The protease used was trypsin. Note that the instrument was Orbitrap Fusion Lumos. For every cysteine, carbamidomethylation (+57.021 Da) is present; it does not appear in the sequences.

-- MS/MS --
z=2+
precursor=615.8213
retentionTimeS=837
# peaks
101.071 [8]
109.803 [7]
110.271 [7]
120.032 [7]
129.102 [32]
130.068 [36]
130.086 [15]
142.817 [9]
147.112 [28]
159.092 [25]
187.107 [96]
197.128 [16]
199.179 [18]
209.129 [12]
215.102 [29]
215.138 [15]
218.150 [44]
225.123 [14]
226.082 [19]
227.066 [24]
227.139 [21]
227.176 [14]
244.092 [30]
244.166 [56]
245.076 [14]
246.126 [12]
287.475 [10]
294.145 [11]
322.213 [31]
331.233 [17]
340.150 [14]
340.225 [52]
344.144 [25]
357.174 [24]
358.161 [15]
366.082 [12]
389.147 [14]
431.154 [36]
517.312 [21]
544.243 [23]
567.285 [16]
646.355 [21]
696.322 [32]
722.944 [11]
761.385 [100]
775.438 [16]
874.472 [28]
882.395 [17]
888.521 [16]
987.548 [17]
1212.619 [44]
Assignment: QDLIDEWIAK (secure)
Mods: none; Formula: C56H87N13O18; Matched intensity: 52%; Backbone bonds with an ion: 8 of 9; Residues whose order the peaks leave open: Q1-D2
Explained peaks: 101.071 a1, 129.102 y1-H2O, 130.086 y1-NH3, 147.112 y1, 159.092 Imm-W, 199.179 int LI-CO, 218.150 y2, 226.082 b2-H2O, 227.066 b2-NH3, 227.176 int LI, 244.092 b2, 245.076 int DE, 331.233 y3, 340.150 b3-NH3, 357.174 b3, 358.161 int IDE, 431.154 int DEW, 517.312 y4, 544.243 int IDEW, 646.355 y5, 696.322 b6-H2O, 761.385 y6, 874.472 y7, 882.395 b7-H2O, 987.548 y8